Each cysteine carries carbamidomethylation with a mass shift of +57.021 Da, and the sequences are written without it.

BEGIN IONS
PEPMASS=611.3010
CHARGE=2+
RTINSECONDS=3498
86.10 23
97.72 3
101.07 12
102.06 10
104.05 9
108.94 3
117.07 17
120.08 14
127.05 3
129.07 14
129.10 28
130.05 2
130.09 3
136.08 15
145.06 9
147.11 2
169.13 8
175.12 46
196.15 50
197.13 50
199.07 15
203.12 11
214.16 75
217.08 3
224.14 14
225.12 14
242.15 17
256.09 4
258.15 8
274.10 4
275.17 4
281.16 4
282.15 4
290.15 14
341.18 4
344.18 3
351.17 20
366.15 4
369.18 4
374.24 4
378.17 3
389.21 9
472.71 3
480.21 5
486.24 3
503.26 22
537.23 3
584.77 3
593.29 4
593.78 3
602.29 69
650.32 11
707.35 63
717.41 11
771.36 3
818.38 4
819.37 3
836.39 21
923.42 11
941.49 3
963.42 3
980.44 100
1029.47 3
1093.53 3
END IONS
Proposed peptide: QIGSEGFNVDR
Estimated probability: 0.99
Error: +7.3 ppm | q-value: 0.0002 | Measured neutral mass: 1220.587 Da | Residues the ladder does not order: none
Peak identities:
  86.10 imm. L/I
  101.07 a1+
  102.06 imm. E
  117.07 internal-GS-CO
  120.08 imm. F
  127.05 internal-GS-H2O
  145.06 internal-GS
  175.12 y1+
  199.07 internal-SE-H2O
  214.16 a2+
  217.08 internal-SE
  224.14 b2-H2O+
  225.12 b2-NH3+
  242.15 b2+
  256.09 internal-GSE-H2O
  258.15 internal-IGS
  274.10 internal-GSE
  281.16 b3-H2O+
  282.15 b3-NH3+
  290.15 y2+
  369.18 b4-NH3+
  389.21 y3+
  486.24 y4-NH3+
  503.26 y4+
  602.29 parent-H2O++
  650.32 y5+
  707.35 y6+
  818.38 y7-H2O+
  819.37 y7-NH3+
  836.39 y7+
  923.42 y8+
  963.42 y9-NH3+
  980.44 y9+
  1029.47 b10-H2O+
  1093.53 y10+

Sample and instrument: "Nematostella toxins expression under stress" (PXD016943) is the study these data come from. The sample was obtained from Nematostella vectensis. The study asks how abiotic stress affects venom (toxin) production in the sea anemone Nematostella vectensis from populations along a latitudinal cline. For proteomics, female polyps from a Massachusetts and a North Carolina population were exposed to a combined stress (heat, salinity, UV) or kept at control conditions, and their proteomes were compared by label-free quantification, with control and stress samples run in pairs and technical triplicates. Recorded for this sample: material: whole polyps (3 females pooled); strain: North Carolina population; treatment: control (20 °C, normal conditions). Digestion of the proteins employed trypsin. For these measurements the instrument was Q Exactive and fragmentation was done by HCD.